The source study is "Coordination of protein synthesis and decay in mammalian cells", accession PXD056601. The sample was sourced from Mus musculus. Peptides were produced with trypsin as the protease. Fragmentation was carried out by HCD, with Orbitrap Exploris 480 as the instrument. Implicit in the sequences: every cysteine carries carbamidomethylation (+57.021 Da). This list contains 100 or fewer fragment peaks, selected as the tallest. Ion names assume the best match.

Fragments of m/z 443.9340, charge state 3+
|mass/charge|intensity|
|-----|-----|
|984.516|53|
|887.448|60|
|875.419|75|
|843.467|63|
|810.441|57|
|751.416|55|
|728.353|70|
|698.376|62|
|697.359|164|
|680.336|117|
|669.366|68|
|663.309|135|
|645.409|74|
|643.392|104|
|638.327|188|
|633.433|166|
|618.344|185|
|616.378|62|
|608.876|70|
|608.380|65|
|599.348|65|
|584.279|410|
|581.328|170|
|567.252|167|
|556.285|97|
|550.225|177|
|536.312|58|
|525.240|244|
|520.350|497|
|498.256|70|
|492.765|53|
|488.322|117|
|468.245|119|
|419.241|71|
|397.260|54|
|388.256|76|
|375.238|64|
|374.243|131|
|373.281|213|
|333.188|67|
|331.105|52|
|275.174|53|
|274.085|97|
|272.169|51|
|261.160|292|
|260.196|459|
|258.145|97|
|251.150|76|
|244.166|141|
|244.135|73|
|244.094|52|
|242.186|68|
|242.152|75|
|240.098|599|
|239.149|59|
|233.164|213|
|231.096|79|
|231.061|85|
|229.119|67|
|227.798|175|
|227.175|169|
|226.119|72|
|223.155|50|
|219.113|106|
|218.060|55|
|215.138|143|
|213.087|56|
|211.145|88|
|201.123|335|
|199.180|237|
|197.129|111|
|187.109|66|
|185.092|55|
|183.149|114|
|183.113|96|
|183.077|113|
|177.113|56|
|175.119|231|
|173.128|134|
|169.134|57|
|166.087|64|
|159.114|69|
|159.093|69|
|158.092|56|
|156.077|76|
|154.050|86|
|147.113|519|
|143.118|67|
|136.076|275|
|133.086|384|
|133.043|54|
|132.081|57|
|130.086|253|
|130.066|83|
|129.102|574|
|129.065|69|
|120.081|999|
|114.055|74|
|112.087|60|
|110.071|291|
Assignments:
mz,ion
147.113,y1 +K
260.196,y2 +L
373.281,y3 +L
520.350,y4 +F
633.433,y5 +I
608.380,y10^2
584.279,b5
697.359,b6 +I
810.441,b7 +I
129.102,y1-H2O
130.086,y1-NH3
242.186,y2-H2O
219.113,b4-H2O^2
567.252,b5-NH3
680.336,b6-NH3
556.285,a5
669.366,a6
374.243,int(IIF)
112.087,imm(R-NH3)
120.081,imm(F)
608.876,y10^2 iso1
Proposed peptide: NSRPEIIFLLK
Match confidence: 99%
Other possibilities: none close
Mods: none | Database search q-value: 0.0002 | Protein match: Sister chromatid cohesion protein DCC1 (DSCC1, Q14AI0) | Residues: 322-332 | Order taken from the database: S2-E5